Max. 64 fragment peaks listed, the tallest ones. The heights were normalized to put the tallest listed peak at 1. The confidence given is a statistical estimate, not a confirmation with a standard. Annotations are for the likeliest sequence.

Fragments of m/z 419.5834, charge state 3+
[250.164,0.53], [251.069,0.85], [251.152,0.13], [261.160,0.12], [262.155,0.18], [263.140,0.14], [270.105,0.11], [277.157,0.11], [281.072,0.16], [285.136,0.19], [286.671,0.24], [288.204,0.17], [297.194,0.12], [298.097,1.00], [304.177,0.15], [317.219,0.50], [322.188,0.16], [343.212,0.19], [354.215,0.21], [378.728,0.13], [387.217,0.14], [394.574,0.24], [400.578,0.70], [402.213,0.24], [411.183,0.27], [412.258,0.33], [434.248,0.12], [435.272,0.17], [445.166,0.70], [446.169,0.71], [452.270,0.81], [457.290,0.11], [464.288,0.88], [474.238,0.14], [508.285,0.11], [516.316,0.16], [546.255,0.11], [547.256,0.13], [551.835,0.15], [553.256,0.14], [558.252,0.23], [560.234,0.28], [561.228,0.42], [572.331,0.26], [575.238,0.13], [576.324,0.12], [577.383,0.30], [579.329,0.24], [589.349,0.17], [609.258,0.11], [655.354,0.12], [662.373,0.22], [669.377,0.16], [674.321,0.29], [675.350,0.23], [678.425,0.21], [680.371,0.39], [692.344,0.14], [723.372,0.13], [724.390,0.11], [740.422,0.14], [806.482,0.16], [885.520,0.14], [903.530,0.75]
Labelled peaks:
int. PAK: 297.19
y3: 317.22
b4: 354.22
y12 3+: 400.58
b5-NH3: 434.25
y9 2+: 452.27
y4: 464.29
b6: 508.29
y10 2+: 516.32
y11 2+: 551.84
b7: 579.33
b8-H2O: 662.37
y6: 678.43
b8: 680.37
y8: 806.48
y9-H2O: 885.52
y9: 903.53
Rank 1: GPAKPGATLFLGK (very high, 99%)
Elemental formula: C59H97N15O15; Precursor error: -0.4 ppm; Intensity explained: 34%; Bond coverage: 10 of 12; From protein: Lipoprotein (MXAN_3896, Q1D5J7)

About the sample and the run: The sample under study is from Myxococcus xanthus DK 1622. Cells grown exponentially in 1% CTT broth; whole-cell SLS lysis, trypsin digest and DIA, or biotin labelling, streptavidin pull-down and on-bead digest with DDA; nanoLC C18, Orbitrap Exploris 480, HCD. Experimental condition: strain: DK1622 background; material: cells. The digesting enzyme was trypsin. Acquisition details: instrument Orbitrap Exploris 480, fragmentation HCD.